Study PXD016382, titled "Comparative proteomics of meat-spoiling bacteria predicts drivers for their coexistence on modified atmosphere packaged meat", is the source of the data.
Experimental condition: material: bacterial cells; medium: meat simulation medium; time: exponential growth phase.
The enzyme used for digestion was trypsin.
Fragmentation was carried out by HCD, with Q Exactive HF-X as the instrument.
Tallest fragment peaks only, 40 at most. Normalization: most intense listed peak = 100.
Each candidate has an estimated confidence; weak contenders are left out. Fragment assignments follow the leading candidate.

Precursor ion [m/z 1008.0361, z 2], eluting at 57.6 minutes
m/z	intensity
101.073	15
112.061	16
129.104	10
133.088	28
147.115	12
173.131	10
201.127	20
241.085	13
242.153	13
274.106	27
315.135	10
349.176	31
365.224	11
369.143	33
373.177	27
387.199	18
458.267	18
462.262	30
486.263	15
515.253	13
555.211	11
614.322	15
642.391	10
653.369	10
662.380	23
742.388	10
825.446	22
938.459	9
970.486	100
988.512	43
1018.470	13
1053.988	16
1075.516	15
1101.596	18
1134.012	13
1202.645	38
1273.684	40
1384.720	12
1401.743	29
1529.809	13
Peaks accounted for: 147.115 [y1 +K], 349.176 [y3 +SD], 462.262 [y4 +L], 662.380 [y6 +SI], 825.446 [y7 +Y], 988.512 [y8 +Y], 1101.596 [y9 +I], 1202.645 [y10 +T], 1273.684 [y11 +A], 1401.743 [y12 +Q], 1529.809 [y13 +Q], 201.127 [b2 +VT], 373.177 [b4 +GD], 486.263 [b5 +L], 614.322 [b6 +Q], 742.388 [b7 +Q], 129.104 [y1-H2O], 1384.720 [y12-NH3], 173.131 [a2], 458.267 [a5], 242.153 [LQ internal], 274.106 [TGD internal], 101.073 [imm. Q]
Candidate: VTGDLQQATIYYSILSDK
Conf.: 99%
Competing matches: none
Elemental formula: C90H143N21O31
Error: +15.8 ppm
Cleavages seen: 13 of 17
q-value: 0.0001
Observed mass: 2014.058 Da
Order not shown by the fragments: V1-T2, G3-D4, S13-I14, S16-D17